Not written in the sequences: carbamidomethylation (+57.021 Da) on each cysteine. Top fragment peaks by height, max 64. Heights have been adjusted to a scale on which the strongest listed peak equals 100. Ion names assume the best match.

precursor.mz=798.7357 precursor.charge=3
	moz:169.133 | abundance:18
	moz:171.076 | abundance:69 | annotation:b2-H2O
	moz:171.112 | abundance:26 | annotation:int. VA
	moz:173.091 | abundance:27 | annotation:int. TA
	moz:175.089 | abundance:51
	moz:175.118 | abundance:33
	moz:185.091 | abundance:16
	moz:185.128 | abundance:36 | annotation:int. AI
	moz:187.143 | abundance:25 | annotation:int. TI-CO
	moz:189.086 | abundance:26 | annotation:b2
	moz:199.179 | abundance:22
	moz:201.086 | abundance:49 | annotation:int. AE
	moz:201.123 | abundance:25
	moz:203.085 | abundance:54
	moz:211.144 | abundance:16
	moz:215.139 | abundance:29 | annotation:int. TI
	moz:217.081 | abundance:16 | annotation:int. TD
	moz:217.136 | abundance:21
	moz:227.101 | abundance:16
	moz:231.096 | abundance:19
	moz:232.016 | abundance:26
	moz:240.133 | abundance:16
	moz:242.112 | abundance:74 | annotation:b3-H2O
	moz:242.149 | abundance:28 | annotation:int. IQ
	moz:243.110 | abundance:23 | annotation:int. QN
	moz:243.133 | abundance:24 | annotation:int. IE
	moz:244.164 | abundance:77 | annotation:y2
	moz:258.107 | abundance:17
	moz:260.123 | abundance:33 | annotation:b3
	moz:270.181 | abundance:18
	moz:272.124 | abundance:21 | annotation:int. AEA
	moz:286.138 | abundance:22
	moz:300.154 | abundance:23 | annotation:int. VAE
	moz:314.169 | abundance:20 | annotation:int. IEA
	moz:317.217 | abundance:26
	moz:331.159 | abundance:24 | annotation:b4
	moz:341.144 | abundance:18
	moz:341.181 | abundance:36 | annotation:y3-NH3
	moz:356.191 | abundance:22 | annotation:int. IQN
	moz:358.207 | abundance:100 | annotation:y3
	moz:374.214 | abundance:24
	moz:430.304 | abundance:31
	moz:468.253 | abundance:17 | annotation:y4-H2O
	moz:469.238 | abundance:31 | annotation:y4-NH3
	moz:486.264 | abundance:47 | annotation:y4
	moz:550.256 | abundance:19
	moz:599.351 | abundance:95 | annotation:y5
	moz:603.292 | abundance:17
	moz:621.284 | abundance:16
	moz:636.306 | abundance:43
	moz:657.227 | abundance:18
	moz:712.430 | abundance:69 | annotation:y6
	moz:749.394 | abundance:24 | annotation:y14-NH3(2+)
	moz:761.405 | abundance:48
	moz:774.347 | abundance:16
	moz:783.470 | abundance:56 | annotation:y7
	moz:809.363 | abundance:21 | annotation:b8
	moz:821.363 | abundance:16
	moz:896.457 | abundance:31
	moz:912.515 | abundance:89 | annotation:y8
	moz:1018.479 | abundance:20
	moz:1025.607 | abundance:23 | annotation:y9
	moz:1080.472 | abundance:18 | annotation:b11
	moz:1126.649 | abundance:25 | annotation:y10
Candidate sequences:
* STAATDYVAEATSTIEAIIQNPK | confident, 99%
Modifications: none
Chemical formula: C103H168N26O39
Calculated mass: 2393.1962 Da
Explained intensity: 64%
Bonds covered: 14 of 22
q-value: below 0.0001
Observed mass: 2393.185 Da

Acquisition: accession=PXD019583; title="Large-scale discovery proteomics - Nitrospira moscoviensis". Organism(s): Nitrospira moscoviensis. Sample conditions: run type: fraction series; strain: M-1; genome: NZ_CP011801.1; material: cells; medium: NOB mineral salts medium with nitrite; setting: membrane bioreactor, steady state; extract: soluble protein fraction, high pH reversed-phase fractionated; fraction: high pH fraction 6. Digestion: trypsin. Acquisition instrument: Q Exactive.